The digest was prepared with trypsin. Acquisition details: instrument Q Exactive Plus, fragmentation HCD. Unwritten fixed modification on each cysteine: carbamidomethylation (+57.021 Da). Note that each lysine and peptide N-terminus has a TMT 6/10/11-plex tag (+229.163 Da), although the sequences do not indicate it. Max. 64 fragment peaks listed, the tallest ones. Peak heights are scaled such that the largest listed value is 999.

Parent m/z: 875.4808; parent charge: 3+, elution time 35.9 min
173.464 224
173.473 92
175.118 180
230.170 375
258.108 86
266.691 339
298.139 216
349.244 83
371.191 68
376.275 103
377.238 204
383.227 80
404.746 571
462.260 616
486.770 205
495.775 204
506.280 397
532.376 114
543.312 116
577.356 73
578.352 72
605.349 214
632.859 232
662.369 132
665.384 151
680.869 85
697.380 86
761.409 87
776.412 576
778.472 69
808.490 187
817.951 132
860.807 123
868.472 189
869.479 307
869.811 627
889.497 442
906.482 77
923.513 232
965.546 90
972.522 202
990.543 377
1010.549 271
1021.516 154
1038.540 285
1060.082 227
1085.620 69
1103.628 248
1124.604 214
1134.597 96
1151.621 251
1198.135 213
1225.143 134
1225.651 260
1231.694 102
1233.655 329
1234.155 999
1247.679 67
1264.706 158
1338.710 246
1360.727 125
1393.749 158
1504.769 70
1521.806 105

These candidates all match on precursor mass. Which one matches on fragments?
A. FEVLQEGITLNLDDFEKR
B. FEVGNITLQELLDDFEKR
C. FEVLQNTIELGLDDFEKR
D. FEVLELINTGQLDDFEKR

Choice B (FEVGNITLQELLDDFEKR). How many b and y ions does each candidate match? 16 for A, 30 for B, 16 for C and 18 for D.

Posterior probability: 99%
What each peak is:
ion	m/z
y1	175.118
cleaved tag	230.170
int(QE)	258.108
y2²⁺	266.691
a1	349.244
int(LQE)	371.191
b1	377.238
y4²⁺	404.746
y5²⁺	462.260
b2	506.280
y2	532.376
a3	577.356
b3	605.349
y8²⁺	632.859
b4	662.369
y9²⁺	697.380
y10²⁺	761.409
b5	776.412
y4	808.490
y11²⁺	817.951
y12²⁺	868.472
prec-H2O³⁺	869.479
prec-NH3³⁺	869.811
b6	889.497
y5-NH3	906.482
y5	923.513
b7	990.543
y15²⁺	1010.549
y6-NH3	1021.516
y6	1038.540
y16²⁺	1060.082
b8-H2O	1085.620
b8	1103.628
y17²⁺	1124.604
y7-NH3	1134.597
y7	1151.621
b9	1231.694
y8-NH3	1247.679
y8	1264.706
b10	1360.727
y9	1393.749
y10-NH3	1504.769
y10	1521.806